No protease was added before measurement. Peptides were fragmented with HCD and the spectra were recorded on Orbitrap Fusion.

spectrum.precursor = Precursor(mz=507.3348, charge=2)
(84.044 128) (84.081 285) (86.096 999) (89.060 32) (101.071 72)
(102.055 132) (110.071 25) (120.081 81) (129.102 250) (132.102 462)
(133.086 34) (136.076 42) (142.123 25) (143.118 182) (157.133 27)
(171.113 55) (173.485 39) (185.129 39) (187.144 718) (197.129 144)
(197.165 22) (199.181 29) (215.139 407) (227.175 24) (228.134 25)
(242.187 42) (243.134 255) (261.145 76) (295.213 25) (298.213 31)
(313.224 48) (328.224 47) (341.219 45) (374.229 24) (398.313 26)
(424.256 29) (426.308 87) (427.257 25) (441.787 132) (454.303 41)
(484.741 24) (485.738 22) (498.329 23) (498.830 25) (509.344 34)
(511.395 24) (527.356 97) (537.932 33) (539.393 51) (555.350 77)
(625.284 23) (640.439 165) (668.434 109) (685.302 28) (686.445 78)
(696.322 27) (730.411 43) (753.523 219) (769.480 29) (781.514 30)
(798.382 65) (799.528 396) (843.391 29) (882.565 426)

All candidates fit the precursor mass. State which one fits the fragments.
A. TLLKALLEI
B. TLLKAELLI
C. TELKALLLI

A, sequence TLLKALLEI. Matches among the b and y ions: 12 for A, 9 for B and 4 for C.

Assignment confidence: 0.99
Explained peaks: 84.044 imm E-H2O; 84.081 imm K-NH3; 86.096 imm L/I; 102.055 imm E; 132.102 y1; 157.133 internal-AL-CO; 185.129 internal-AL; 187.144 a2; 197.129 b2-H2O; 199.181 internal-LL-CO; 215.139 b2; 227.175 internal-LL; 242.187 internal-LK; 243.134 y2-H2O; 261.145 y2; 298.213 internal-ALL; 313.224 internal-LKA; 328.224 b3; 374.229 y3; 426.308 internal-LLKA; 427.257 internal-ALLE; 441.787 b8++; 498.329 p-H2O++; 498.830 p-H2O++ iso1; 509.344 b5-H2O; 527.356 b5; 640.439 b6; 668.434 y6-H2O; 686.445 y6; 753.523 b7; 781.514 y7-H2O; 799.528 y7; 882.565 b8